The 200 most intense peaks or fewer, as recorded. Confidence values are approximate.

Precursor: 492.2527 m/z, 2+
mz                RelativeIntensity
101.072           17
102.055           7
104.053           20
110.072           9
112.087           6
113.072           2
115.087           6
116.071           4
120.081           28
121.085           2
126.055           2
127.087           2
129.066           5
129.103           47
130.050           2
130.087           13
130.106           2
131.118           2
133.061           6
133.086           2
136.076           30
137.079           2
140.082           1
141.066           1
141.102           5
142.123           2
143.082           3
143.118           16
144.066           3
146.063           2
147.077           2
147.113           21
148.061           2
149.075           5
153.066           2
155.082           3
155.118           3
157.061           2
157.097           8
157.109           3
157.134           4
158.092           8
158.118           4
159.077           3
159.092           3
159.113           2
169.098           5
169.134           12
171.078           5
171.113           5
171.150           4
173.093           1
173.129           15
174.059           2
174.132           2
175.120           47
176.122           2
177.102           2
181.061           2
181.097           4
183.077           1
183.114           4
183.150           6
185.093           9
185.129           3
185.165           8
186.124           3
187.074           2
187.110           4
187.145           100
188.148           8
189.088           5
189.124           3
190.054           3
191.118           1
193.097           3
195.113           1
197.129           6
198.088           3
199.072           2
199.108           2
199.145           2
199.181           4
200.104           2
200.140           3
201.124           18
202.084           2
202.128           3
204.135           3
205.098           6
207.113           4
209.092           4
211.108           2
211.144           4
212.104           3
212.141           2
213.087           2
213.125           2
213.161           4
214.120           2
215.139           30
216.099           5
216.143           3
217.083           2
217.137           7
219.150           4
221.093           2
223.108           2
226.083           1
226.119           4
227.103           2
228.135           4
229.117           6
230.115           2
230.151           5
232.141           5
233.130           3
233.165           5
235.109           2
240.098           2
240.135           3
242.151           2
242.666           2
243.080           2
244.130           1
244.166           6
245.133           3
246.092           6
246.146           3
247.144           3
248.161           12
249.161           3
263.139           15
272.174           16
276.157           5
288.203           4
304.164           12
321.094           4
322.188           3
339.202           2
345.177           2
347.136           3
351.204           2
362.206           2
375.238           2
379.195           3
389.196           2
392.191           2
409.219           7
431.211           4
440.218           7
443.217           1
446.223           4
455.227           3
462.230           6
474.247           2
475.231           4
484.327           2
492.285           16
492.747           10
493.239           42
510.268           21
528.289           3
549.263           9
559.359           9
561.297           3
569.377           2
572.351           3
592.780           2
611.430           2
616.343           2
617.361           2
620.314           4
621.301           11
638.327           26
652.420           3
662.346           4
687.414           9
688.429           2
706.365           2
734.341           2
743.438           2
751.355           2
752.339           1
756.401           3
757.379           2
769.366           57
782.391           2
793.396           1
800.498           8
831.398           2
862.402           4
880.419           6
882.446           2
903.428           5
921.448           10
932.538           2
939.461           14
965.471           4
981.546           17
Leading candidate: TLMQTSFR, 0.99
PTMs: none
Formula: C42H70N12O13S
Precursor error: +0.2 ppm
Bonds covered: 7 of 7
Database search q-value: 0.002
Residues the ladder does not order: none
Peak labels: Q immonium 101.07, M immonium 104.05, R-NH3 immonium 112.09, F immonium 120.08, F immonium 13C 121.09, y1-H2O 157.11, y1-NH3 158.09, y1 175.12, y1 13C 176.12, a2 187.15, a2 13C 188.15, b2-H2O 197.13, b2 215.14, b2 13C 216.14, y2 322.19, y3-NH3 392.19, y3 409.22, y4 510.27, y5-H2O 620.31, y5-NH3 621.30, y5 638.33, y6-H2O 751.36, y6-NH3 752.34, y6 769.37, y7 882.45

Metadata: The specimen is from Homo sapiens. Proteins were proteolysed with trypsin. For these measurements the instrument was Q Exactive. Fragments with a clear isotope pattern were recalculated as singly charged ions.